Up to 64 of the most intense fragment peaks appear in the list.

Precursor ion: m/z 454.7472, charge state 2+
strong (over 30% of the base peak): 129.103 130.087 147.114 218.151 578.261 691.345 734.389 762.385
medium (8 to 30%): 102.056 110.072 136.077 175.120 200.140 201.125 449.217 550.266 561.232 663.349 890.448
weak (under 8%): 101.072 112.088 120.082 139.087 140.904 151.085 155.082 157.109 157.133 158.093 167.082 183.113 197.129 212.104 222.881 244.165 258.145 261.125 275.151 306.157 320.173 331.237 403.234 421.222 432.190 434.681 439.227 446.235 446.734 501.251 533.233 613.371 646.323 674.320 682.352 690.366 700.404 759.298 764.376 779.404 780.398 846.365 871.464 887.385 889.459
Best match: RYEELAK
Est. probability: 99%
Competing matches: nothing close
Modified residues: none
Elemental formula: C40H65N11O13
Calculated monoisotopic mass: 907.4763 Da
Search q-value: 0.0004
Explained peaks: immonium E = 102.06, immonium R-NH3 = 112.09, y1-H2O = 129.10, y1-NH3 = 130.09, immonium Y = 136.08, y1 = 147.11, y2-H2O = 200.14, y2-NH3 = 201.13, y2 = 218.15, b2 = 320.17, y3 = 331.24, a3 = 421.22, b3-NH3 = 432.19, precursor-NH3++ = 446.24, precursor-NH3++ isotope = 446.73, b3 = 449.22, a4 = 550.27, b4-NH3 = 561.23, b4 = 578.26, a5 = 663.35, b5-NH3 = 674.32, b5 = 691.35, a6 = 734.39, b6 = 762.39

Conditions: The material is from Candida albicans. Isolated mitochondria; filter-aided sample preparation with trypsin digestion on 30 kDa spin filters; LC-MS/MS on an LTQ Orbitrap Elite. The sample: material: isolated mitochondria; extract: FASP trypsin digest. Digest: trypsin. How were the spectra acquired? On LTQ Orbitrap Elite, using HCD.